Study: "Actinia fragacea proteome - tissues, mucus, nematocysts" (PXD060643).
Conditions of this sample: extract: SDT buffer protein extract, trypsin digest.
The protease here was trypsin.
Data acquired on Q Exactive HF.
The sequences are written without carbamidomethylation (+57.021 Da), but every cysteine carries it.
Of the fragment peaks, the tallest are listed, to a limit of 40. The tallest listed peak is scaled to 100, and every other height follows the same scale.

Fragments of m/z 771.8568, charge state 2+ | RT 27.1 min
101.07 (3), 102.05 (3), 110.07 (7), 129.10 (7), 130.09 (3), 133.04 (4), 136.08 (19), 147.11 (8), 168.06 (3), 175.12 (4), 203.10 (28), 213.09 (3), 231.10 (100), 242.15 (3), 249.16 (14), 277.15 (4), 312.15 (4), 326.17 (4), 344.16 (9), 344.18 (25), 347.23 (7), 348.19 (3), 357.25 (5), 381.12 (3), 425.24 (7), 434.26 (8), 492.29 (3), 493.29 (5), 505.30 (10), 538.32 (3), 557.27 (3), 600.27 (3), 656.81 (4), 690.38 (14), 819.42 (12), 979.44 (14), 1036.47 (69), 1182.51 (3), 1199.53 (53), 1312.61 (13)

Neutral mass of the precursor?
From (m/z − 1.00728) × 2 we get 1541.699 Da.

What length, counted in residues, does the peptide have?
Peptide length = 14 residues.

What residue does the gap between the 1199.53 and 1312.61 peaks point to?
That is a gap of 113.08, so it matches leucine or isoleucine (L/I) (residue mass 113.08).

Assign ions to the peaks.
y1 +K 147.11
y3 +SI 347.23
y4 +S 434.26
y5 +A 505.30
y7 +GQ 690.38
y8 +E 819.42
y9 +C 979.44
y10 +G 1036.47
y11 +Y 1199.53
y11²⁺ 600.27
y12 +I 1312.61
y12²⁺ 656.81
b2 +TE 231.10
b3 +I 344.18
y1-H2O 129.10
y1-NH3 130.09
y11-NH3 1182.51
b2-H2O 213.09
b3-H2O 326.17
a2 203.10
IY-CO internal 249.16
IY internal 277.15
GQAS internal 344.16
YGC internal 381.12
imm(Q) 101.07
imm(E) 102.05
imm(C(cam)) 133.04
imm(Y) 136.08

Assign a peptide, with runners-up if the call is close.
1) TEIYGCEGQASSIK: high, 99%

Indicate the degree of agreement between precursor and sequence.
Taking 771.8589 as the calculated m/z, the error equals -2.7 ppm.

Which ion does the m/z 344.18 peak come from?
m/z 344.18 is identified as b3, representing the first 3 residues (TEI), charge 1+.

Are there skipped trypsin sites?
No.